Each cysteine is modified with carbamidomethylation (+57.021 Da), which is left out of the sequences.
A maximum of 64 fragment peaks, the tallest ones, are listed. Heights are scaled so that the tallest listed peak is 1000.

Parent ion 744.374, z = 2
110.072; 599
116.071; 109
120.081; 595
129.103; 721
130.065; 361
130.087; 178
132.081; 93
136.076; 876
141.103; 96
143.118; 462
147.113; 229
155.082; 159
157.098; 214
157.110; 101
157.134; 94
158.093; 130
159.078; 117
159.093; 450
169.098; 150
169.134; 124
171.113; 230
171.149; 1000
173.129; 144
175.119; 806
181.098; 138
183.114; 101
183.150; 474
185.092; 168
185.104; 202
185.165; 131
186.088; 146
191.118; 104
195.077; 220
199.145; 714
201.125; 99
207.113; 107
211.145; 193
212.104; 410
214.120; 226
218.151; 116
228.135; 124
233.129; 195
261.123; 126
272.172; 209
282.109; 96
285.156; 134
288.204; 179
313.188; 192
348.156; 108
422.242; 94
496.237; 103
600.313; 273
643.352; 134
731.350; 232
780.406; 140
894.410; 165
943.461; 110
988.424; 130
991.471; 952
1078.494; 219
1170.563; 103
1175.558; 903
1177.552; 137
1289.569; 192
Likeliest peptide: VVNPSPYMYYVR (confidence 99%)
Chemical formula: C70H102N16O18S | Cleavages seen: 8 of 11 | Protein: Anthranilate synthase component 1 (trpE, A0A0K2GCN8) | Location: 274-285 | Species: Nitrospira moscoviensis
Marked peaks: 136.076 -> Imm-Y, 157.110 -> y1-H2O, 158.093 -> y1-NH3, 171.149 -> a2, 175.119 -> y1, 199.145 -> b2, 313.188 -> b3, 348.156 -> SPY internal, 496.237 -> y7++, 600.313 -> y4, 731.350 -> y5, 894.410 -> y6, 991.471 -> y7, 1078.494 -> y8, 1175.558 -> y9

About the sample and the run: Taxonomy: Nitrospira moscoviensis. Recorded for this sample: strain: M-1; genome: NZ_CP011801.1; material: cells; medium: NOB mineral salts medium with nitrite; setting: membrane bioreactor, steady state; extract: membrane protein fraction (DDM solubilised). Protein cleavage by trypsin. Instrument for these spectra: Q Exactive.